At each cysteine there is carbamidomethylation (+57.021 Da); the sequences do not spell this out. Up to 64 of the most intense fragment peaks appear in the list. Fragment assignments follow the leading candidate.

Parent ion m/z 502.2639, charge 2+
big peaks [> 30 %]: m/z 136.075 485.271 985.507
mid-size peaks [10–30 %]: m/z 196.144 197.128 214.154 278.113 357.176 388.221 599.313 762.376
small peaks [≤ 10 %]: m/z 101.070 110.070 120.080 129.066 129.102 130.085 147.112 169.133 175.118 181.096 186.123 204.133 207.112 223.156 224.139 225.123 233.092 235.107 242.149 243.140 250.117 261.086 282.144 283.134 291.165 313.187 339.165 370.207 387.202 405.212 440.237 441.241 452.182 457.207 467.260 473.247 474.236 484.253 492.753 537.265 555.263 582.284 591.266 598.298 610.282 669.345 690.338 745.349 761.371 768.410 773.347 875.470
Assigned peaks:
- a1, 101.070
- y1-18, 129.102
- y1-17, 130.085
- imm Y, 136.075
- y1, 147.112
- y2-18, 186.123
- y2, 204.133
- a2, 214.154
- b2-18, 224.139
- b2-17, 225.123
- b2, 242.149
- y5^2+, 243.140
- int(YN-28), 250.117
- int(YN), 278.113
- int(PPS), 282.144
- y3, 291.165
- int(PPSG), 339.165
- y4-18, 370.207
- b3-18, 387.202
- y4, 388.221
- b3, 405.212
- y5-18, 467.260
- y5, 485.271
- y6-17, 582.284
- b5-18, 598.298
- y6, 599.313
- y7-17, 745.349
- y7, 762.376
Leading candidate: QIYNPPSGK
Probability correct: 99%
Modified residues: none
Chemical formula: C45H70N12O14
Monoisotopic mass: 1002.5134 Da
Bonds covered: 7 of 8
Precursor neutral mass: 1002.513 Da
Order not fixed by the main ion series: Q1-I2

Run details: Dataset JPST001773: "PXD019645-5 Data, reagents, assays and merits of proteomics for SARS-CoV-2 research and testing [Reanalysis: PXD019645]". Proteolysis was carried out with trypsin. Instrument = Orbitrap Fusion Lumos.